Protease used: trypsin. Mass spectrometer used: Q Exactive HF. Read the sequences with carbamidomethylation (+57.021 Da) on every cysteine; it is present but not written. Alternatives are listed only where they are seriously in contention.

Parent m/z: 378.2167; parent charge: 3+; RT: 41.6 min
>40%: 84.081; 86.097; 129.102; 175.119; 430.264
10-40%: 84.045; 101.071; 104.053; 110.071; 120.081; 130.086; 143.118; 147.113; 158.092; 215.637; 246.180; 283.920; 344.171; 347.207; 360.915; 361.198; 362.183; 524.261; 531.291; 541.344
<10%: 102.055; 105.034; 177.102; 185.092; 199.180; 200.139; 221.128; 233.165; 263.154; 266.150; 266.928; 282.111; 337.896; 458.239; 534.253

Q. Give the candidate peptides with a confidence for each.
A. AKFLQDPSVK - firm, 99%

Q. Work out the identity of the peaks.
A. 147.113 (y1); 246.180 (y2); 430.264 (y4); 215.637 (y4^2); 200.139 (b2); 347.207 (b3); 129.102 (y1-18); 130.086 (y1-17); 84.045 (immonium Q-17); 84.081 (immonium K-17); 86.097 (immonium L/I); 101.071 (immonium Q); 120.081 (immonium F)

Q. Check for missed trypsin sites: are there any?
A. 1, C-terminal to K2.

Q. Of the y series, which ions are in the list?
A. y1, y2 and y4.